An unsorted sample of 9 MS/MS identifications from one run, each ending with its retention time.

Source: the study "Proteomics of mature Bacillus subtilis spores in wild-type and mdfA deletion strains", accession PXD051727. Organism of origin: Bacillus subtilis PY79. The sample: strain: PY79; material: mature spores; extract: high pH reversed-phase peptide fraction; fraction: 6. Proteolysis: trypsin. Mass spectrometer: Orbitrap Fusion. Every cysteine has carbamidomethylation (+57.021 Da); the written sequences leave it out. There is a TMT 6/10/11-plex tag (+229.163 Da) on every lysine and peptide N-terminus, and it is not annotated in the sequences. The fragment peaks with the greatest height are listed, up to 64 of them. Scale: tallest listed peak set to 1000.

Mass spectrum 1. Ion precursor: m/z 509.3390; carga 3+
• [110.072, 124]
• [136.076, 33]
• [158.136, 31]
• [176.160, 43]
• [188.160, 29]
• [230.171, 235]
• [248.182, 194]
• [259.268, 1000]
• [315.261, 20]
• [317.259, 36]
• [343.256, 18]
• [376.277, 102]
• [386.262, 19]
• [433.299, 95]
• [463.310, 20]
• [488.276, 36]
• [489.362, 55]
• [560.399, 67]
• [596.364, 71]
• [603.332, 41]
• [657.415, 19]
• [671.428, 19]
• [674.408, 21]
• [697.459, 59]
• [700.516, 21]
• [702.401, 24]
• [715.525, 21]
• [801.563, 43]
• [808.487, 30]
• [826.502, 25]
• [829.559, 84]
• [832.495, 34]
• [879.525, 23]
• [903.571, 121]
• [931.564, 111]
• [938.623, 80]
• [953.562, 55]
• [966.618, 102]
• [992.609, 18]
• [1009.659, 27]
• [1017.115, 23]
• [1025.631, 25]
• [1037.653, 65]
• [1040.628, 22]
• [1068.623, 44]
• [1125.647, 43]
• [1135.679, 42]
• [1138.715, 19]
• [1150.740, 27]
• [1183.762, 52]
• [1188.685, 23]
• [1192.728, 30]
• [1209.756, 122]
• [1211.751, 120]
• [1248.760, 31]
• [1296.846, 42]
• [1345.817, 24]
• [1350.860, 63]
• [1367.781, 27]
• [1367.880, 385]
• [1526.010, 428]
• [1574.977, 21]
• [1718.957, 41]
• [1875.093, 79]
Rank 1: IKEHALK
Match confidence: very strong, 99%
Explained peaks:
- 1526.010: prec
- 230.171: whole tag
- 110.072: immonium H
- 966.618: b4
- 376.277: y1
- 829.559: b3
- 938.623: a4
- 560.399: y3
- 1037.653: b5
- 697.459: y4
- 489.362: y2
- 1183.762: y6
- 801.563: a3
- 808.487: y5-18
- 1150.740: b6
- 1009.659: a5
- 826.502: y5
- 700.516: b2
- 315.261: a1
- 343.256: b1
RT: 33.4 min

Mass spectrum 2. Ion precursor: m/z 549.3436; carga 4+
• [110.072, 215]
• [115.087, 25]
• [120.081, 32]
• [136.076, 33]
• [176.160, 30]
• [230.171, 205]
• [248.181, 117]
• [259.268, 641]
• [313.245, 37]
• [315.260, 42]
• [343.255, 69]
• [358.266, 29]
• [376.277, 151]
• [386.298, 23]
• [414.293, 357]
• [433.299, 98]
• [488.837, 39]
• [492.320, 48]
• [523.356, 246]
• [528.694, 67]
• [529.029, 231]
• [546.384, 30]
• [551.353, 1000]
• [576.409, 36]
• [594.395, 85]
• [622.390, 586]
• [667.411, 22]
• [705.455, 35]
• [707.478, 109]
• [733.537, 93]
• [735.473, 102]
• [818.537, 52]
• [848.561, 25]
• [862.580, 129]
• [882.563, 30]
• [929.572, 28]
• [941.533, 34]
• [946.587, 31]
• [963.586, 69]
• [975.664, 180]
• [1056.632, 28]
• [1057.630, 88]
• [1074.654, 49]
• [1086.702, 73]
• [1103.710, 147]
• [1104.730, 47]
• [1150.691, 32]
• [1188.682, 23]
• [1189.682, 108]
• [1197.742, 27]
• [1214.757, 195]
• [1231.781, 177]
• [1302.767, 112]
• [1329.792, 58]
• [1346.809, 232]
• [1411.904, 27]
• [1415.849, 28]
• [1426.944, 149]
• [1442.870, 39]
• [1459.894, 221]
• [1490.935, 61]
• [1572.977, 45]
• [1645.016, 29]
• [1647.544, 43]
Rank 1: LAHAILDQQLEKK
Match confidence: very strong, 99%
Explained peaks:
- 551.353: b3
- 622.390: b4
- 414.293: b2
- 523.356: a3
- 1346.809: y7
- 1459.894: y8
- 110.072: immonium H
- 230.171: whole tag
- 1214.757: y6-17
- 975.664: y4
- 1231.781: y6
- 376.277: y1
- 862.580: y3
- 707.478: a5
- 735.473: b5
- 733.537: y2
- 594.395: a4
- 1086.702: y5-17
- 343.255: b1
- 963.586: b7
- 1329.792: y7-17
- 1572.977: y9
- 315.260: a1
- 1442.870: y8-17
- 358.266: y1-18
- 848.561: b6
- 386.298: a2
RT: 59.6 min

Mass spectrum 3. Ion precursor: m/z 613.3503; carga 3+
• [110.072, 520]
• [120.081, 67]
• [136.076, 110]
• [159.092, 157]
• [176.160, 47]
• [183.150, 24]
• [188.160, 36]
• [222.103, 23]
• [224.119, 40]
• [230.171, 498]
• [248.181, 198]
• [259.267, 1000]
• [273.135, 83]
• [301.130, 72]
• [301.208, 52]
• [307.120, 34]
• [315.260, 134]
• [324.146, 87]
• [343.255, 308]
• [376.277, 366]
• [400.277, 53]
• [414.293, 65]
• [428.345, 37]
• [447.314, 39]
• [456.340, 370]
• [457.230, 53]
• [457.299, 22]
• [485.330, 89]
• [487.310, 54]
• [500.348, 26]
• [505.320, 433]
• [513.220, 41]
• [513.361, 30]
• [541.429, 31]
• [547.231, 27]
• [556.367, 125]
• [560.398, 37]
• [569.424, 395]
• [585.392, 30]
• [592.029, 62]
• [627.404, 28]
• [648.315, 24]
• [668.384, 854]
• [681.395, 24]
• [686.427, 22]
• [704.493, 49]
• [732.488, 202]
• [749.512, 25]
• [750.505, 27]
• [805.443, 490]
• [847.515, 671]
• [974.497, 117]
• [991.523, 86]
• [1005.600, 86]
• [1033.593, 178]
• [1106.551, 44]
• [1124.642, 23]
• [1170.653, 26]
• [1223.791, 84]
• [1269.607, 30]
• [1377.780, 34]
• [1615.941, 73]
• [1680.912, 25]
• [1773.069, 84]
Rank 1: IILYDWHYEK
Match confidence: strong, 90%
Explained peaks:
- 668.384: y3
- 847.515: b5
- 110.072: immonium H
- 230.171: whole tag
- 805.443: y4
- 505.320: y2
- 569.424: b3
- 456.340: b2
- 376.277: y1
- 343.255: b1
- 732.488: b4
- 1033.593: b6
- 159.092: immonium W
- 315.260: a1
- 974.497: y5-17
- 136.076: immonium Y
- 324.146: internal WH
- 991.523: y5
- 1005.600: a6
- 273.135: internal HY-28
- 301.130: internal HY
- 487.310: y2-18
- 704.493: a4
- 1106.551: y6
- 428.345: a2
- 541.429: a3
- 1269.607: y7
- 1170.653: b7
RT: 75.8 min

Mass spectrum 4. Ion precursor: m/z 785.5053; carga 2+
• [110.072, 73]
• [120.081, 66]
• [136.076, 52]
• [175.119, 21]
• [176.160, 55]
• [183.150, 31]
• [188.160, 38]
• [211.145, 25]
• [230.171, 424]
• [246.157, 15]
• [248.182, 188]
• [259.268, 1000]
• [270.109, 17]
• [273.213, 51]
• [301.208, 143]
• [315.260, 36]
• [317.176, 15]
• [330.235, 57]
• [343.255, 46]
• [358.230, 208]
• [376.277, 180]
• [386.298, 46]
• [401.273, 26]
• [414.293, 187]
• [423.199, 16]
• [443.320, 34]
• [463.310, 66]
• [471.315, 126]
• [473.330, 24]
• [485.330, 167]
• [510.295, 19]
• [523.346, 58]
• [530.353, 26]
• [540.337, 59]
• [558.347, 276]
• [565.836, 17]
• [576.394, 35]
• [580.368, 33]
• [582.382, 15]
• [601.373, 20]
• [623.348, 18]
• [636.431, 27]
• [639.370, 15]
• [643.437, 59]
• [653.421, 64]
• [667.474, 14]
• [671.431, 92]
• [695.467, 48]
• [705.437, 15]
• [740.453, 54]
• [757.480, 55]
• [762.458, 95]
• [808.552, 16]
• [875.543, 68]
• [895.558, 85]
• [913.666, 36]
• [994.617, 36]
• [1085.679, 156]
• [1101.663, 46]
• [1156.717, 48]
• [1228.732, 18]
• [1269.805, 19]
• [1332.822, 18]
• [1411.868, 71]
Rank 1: ALAPILGEISK
Match confidence: very strong, 99%
Explained peaks:
- 230.171: whole tag
- 414.293: b2
- 376.277: y1
- 485.330: b3
- 1085.679: y8
- 301.208: b1
- 762.458: y5
- 875.543: y6
- 463.310: y2
- 273.213: a1
- 695.467: b5
- 1156.717: y9
- 386.298: a2
- 994.617: b8
- 576.394: y3
- 1269.805: y10
- 510.295: internal PILGE
- 808.552: b6
- 582.382: b4
- 705.437: y4
- 667.474: a5
RT: 85.6 min

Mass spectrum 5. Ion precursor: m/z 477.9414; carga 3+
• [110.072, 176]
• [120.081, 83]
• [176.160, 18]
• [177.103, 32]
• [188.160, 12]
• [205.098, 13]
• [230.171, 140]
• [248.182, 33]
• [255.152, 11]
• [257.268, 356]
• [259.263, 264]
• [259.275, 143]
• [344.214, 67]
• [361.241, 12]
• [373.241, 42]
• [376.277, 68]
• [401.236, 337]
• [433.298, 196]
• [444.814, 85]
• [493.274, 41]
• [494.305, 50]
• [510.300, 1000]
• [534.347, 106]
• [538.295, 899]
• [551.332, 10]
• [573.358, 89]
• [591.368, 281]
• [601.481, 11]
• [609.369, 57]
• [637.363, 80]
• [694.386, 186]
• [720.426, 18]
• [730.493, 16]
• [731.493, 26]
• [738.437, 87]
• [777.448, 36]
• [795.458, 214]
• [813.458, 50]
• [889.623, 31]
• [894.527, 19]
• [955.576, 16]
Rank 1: NGHVGFGTGK
Match confidence: very strong, 99%
Explained peaks:
- 510.300: a3
- 538.295: b3
- 401.236: b2
- 591.368: y4
- 795.458: y6
- 433.298: y2
- 694.386: b5
- 110.072: immonium H
- 230.171: whole tag
- 534.347: y3
- 573.358: y4-18
- 738.437: y5
- 120.081: immonium F
- 637.363: b4
- 376.277: y1
- 344.214: b1
- 609.369: a4
- 373.241: a2
- 777.448: y6-18
- 177.103: internal GF-28
- 894.527: y7
- 720.426: y5-18
- 205.098: internal GF
RT: 31.2 min

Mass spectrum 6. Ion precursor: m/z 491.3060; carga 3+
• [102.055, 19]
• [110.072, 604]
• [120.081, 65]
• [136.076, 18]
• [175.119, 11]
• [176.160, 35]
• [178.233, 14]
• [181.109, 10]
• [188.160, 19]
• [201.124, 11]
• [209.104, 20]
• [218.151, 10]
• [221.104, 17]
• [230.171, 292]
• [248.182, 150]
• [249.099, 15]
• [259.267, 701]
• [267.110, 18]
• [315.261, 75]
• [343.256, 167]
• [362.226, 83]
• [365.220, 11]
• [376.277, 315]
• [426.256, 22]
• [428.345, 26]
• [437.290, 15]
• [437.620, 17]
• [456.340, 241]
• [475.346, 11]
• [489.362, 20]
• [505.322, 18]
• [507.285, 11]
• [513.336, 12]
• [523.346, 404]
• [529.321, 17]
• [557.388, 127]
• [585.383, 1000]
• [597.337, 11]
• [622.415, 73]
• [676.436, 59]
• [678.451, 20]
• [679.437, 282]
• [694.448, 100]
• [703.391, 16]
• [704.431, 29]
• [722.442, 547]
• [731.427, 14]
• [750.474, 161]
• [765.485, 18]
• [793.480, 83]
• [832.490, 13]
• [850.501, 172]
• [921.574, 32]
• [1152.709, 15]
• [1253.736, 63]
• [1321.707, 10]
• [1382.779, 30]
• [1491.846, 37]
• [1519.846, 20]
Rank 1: ILEHAGVFK
Match confidence: very strong, 99%
Explained peaks:
- 585.383: b3
- 110.072: immonium H
- 722.442: b4
- 523.346: y2
- 376.277: y1
- 230.171: whole tag
- 679.437: y4
- 456.340: b2
- 850.501: b6
- 343.256: b1
- 750.474: y5
- 557.388: a3
- 694.448: a4
- 793.480: b5
- 315.261: a1
- 622.415: y3
- 120.081: immonium F
- 704.431: b4-18
- 428.345: a2
- 209.104: internal HA
- 102.055: immonium E
- 765.485: a5
- 267.110: internal EH
- 249.099: internal EH-18
- 832.490: b6-18
- 181.109: internal HA-28
RT: 58.9 min

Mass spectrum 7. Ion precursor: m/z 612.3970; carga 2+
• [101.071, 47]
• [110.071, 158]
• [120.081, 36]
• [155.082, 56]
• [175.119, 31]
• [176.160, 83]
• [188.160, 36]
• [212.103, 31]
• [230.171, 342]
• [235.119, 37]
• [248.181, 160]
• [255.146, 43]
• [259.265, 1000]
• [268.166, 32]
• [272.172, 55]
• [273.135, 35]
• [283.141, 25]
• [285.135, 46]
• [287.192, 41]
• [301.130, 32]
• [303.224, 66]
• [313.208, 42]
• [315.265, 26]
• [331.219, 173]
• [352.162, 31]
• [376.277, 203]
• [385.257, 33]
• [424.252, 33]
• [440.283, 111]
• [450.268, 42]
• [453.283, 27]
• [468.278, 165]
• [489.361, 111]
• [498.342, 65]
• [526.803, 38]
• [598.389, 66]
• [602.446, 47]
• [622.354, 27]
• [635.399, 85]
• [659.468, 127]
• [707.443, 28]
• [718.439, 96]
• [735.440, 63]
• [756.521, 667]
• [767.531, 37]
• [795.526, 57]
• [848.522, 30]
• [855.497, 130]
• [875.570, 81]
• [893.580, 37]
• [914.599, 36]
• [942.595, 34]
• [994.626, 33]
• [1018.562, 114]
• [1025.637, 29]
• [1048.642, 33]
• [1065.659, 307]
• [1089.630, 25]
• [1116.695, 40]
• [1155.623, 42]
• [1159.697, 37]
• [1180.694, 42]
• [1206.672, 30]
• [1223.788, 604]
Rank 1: THPGLLK
Match confidence: very strong, 99%
Explained peaks:
- 756.521: y5
- 1223.788: prec
- 230.171: whole tag
- 376.277: y1
- 331.219: b1
- 468.278: b2
- 110.071: immonium H
- 659.468: y4
- 489.361: y2
- 440.283: a2
- 303.224: a1
- 735.440: b5
- 602.446: y3
- 450.268: b2-18
- 893.580: y6
- 268.166: internal PGL
- 848.522: b6
- 707.443: a5
- 622.354: b4
RT: 34.5 min

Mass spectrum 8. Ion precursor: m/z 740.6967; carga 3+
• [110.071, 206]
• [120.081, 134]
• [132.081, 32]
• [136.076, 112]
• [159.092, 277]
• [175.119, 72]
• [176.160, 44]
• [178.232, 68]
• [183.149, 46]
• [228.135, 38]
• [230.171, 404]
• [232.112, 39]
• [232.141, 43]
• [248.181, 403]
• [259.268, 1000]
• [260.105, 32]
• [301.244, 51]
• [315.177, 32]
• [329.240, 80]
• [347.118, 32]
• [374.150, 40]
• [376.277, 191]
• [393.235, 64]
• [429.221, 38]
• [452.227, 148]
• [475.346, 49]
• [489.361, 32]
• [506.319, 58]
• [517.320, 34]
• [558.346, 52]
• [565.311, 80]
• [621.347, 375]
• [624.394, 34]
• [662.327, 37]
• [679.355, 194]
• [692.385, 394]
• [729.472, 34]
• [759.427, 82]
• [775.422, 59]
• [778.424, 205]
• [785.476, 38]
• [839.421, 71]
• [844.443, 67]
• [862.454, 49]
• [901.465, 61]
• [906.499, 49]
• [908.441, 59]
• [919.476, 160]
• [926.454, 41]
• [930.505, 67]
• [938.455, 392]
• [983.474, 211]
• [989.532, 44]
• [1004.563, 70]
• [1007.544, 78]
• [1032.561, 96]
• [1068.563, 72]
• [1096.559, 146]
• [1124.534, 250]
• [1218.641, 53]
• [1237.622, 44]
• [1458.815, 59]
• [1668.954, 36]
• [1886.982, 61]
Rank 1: YLDAM[Oxidation]SGLWCVNIGYGR
Match confidence: very strong, 99%
Explained peaks:
- 230.171: whole tag
- 692.385: b4
- 938.455: y8
- 621.347: b3
- 159.092: immonium W
- 1124.534: y9
- 983.474: b7
- 778.424: y7
- 679.355: y6
- 919.476: b7-64
- 452.227: y4
- 1096.559: b8
- 136.076: immonium Y
- 1032.561: b8-64
- 565.311: y5
- 1068.563: a8
- 175.119: y1
- 839.421: b5
- 393.235: b1
- 775.422: b5-64
- 908.441: b6-18
- 506.319: b2
- 1218.641: b9-64
- 862.454: b6-64
- 1237.622: y10
- 232.141: y2
- 926.454: b6
- 374.150: internal CVN
- 232.112: internal CV-28
- 228.135: internal NI
- 662.327: y6-17
- 260.105: internal CV
- 347.118: internal WC
RT: 85.9 min

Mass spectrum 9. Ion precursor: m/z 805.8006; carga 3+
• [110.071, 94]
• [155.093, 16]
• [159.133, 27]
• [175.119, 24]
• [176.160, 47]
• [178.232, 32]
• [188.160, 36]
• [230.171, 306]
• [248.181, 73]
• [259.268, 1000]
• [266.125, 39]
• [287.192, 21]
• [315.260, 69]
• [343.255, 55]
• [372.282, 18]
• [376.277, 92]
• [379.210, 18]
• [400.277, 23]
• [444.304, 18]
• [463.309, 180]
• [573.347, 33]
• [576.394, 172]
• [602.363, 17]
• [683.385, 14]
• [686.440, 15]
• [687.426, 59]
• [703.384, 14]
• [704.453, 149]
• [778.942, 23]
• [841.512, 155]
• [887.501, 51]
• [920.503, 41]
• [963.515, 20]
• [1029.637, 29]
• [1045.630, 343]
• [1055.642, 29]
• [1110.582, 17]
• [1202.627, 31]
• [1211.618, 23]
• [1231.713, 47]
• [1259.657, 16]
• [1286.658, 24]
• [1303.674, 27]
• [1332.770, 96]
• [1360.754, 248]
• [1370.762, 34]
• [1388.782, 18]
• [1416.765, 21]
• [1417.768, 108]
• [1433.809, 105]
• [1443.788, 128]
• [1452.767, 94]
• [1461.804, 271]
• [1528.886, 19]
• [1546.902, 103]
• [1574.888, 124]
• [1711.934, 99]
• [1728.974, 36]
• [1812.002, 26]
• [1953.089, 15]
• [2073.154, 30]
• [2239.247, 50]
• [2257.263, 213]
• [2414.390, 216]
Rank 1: LTEKDWETIHQISK
Match confidence: very strong, 99%
Explained peaks:
- 1045.630: b5
- 230.171: whole tag
- 1461.804: b8
- 1360.754: b7
- 463.309: y2
- 576.394: y3
- 841.512: y5
- 704.453: y4
- 1443.788: b8-18
- 1574.888: b9
- 1433.809: a8
- 1546.902: a9
- 1711.934: b10
- 110.071: immonium H
- 376.277: y1
- 315.260: a1
- 687.426: y4-17
- 343.255: b1
- 1231.713: b6
- 920.503: b11^2
- 266.125: internal HQ
- 1370.762: y9
- 573.347: b3
- 2073.154: y13
- 1055.642: y7
- 778.942: b9-18^2
- 379.210: internal IHQ
- 444.304: b2
- 686.440: y4-18
- 1953.089: b12
- 703.384: internal TEKD
RT: 62.6 min